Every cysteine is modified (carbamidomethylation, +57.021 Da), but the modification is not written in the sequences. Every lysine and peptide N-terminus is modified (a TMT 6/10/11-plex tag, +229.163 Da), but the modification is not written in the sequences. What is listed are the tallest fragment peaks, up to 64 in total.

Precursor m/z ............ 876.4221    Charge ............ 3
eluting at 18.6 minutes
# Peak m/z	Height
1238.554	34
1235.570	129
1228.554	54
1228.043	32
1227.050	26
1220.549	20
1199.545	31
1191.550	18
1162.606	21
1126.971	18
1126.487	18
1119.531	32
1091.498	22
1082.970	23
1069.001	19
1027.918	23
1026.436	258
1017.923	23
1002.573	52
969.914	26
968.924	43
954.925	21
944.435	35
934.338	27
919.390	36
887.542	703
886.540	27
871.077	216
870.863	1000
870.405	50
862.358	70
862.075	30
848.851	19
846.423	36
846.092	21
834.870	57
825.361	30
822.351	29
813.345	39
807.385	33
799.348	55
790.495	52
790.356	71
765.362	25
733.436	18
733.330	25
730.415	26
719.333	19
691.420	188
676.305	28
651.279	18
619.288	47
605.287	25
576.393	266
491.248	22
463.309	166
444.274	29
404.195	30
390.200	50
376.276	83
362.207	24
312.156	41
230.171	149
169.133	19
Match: CTCRPGFENNCDPVDISK, probability 0.99
Modified residues: only the fixed ones | Theoretical neutral mass: 2626.2344 Da | Backbone bonds with an ion: 14 of 17 | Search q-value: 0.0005 | From protein: Pherophorin domain-containing protein (CHLRE_02g095150v5, A0A2K3E1Y4) | Protein's organism: Chlamydomonas reinhardtii | Order taken from the database: P5-E8
Marked peaks: 230.171: cleaved tag; 312.156: internal DPV; 362.207: a1+; 376.276: y1+; 390.200: b1+; 404.195: b4++; 444.274: y6++; 463.309: y2+; 491.248: b2+; 576.393: y3+; 619.288: b8++; 651.279: b3+; 676.305: b9++; 691.420: y4+; 733.330: b10++; 790.356: b4-NH3+; 790.495: y5+; 807.385: b4+; 813.345: b11++; 862.358: b12-NH3++; 870.405: prec-H2O+++; 870.863: b12++; 887.542: y6+; 919.390: b13++; 944.435: b6-NH3+; 968.924: b14++; 1002.573: y7+; 1017.923: b15-NH3++; 1026.436: b15++; 1069.001: y16++; 1082.970: b16++; 1091.498: b7-NH3+; 1119.531: y17++; 1126.487: b17++; 1162.606: y8+; 1220.549: b8-NH3+

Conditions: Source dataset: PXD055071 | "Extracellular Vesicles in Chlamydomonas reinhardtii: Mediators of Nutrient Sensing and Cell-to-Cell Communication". The sample under study is from Chlamydomonas reinhardtii. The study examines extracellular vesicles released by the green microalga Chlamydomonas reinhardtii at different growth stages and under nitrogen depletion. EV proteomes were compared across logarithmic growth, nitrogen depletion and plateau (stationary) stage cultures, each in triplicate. Conditions of this sample: material: extracellular vesicles from culture medium. Digest: trypsin. Spectra from Orbitrap Fusion, fragmentation method HCD.